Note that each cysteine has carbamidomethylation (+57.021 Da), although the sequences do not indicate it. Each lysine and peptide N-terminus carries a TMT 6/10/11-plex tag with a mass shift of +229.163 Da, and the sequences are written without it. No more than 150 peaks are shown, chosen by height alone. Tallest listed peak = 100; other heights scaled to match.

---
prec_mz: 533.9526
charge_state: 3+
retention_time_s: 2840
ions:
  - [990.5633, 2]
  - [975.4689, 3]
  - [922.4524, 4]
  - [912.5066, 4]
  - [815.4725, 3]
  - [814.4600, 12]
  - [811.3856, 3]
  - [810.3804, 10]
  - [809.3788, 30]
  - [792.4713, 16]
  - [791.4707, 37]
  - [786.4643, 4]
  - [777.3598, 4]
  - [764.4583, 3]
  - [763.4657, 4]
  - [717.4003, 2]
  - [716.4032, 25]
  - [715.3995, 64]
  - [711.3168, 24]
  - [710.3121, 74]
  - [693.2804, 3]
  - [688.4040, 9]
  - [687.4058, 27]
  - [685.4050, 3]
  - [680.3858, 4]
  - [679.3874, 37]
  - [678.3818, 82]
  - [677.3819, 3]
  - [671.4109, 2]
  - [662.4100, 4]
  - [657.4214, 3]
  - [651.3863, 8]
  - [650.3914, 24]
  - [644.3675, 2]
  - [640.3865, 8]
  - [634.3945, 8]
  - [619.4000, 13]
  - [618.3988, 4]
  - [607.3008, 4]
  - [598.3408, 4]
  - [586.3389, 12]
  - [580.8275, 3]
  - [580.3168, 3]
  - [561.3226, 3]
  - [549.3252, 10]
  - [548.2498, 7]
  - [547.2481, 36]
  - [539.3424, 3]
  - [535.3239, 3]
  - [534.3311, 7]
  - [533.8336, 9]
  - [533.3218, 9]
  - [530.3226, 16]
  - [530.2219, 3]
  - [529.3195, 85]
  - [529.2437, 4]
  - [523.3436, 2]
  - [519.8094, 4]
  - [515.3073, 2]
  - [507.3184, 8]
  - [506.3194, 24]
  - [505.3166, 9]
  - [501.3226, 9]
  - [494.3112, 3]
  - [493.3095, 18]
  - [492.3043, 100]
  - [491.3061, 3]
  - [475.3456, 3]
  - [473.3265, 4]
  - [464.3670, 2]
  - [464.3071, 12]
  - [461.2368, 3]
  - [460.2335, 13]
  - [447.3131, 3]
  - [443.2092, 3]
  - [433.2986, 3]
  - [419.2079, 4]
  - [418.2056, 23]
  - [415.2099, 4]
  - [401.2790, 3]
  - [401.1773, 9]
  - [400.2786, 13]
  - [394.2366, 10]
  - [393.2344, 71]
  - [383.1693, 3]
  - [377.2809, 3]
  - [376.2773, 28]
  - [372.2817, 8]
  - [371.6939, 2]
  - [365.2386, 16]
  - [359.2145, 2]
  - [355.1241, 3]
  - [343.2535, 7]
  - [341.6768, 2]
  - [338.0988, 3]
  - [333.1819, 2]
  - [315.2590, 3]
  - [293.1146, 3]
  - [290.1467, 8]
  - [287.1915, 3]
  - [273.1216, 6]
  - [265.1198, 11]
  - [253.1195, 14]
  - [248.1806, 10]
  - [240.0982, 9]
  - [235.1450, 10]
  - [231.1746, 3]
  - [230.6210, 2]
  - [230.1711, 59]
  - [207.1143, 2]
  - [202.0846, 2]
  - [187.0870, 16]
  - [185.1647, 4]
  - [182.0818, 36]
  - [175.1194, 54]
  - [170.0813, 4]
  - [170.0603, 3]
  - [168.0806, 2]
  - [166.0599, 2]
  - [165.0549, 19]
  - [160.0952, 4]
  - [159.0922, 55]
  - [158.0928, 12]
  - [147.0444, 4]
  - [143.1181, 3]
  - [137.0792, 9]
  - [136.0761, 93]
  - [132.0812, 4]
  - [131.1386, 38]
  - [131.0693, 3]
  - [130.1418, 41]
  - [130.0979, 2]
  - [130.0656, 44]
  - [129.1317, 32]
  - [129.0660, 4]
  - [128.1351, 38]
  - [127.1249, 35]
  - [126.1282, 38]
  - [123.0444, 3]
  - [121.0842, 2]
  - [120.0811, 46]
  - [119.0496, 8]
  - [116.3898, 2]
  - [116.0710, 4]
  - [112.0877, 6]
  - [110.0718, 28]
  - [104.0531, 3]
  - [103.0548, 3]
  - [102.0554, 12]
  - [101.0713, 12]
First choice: YVWLVYEQDR
P(correct): 0.99
Mods: only the fixed ones; Molecular formula: C73[13C]4H111N16[15N]O20; Calculated mass: 1598.8296 Da; Mass error: +4.0 ppm; Matched intensity: 58%; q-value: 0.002; Protein match: Phosphatidylethanolamine-binding protein 1 (PEBP1, P30086); Measured neutral mass: 1598.836 Da; Stretches of unproven order: none
Fragment ions: 101.0713 = Q immonium; 102.0554 = E immonium; 112.0877 = R-NH3 immonium; 126.1282 = reporter ion; 127.1249 = reporter ion; 128.1351 = reporter ion; 129.1317 = reporter ion; 130.1418 = reporter ion; 131.1386 = reporter ion; 136.0761 = Y immonium; 137.0792 = Y immonium M+1; 158.0928 = y1-NH3; 159.0922 = W immonium; 160.0952 = W immonium M+1; 175.1194 = y1; 230.1711 = intact tag; 231.1746 = intact tag M+1; 265.1198 = y4-H2O(2+); 273.1216 = y2-NH3; 290.1467 = y2; 293.1146 = internal YE; 365.2386 = a1; 393.2344 = b1; 394.2366 = b1 M+1; 401.1773 = y3-NH3; 418.2056 = y3; 419.2079 = y3 M+1; 464.3071 = a2; 492.3043 = b2; 493.3095 = b2 M+1; 494.3112 = b2 M+2; 530.2219 = y4-NH3; 547.2481 = y4; 548.2498 = y4 M+1; 650.3914 = a3; 678.3818 = b3; 679.3874 = b3 M+1; 680.3858 = b3 M+2; 693.2804 = y5-NH3; 710.3121 = y5; 711.3168 = y5 M+1; 791.4707 = b4; 792.4713 = b4 M+1; 809.3788 = y6; 810.3804 = y6 M+1; 811.3856 = y6 M+2

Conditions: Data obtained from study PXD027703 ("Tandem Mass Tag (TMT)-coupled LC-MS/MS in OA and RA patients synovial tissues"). In terms of species, the sample is from Homo sapiens. Sample details: run type: fraction series; material: synovial tissue; mixed groups: rheumatoid arthritis pools and osteoarthritis pools; extract: high pH reversed-phase peptide fraction. The proteins underwent trypsin digestion. MS instrument: Q Exactive | fragmentation: HCD.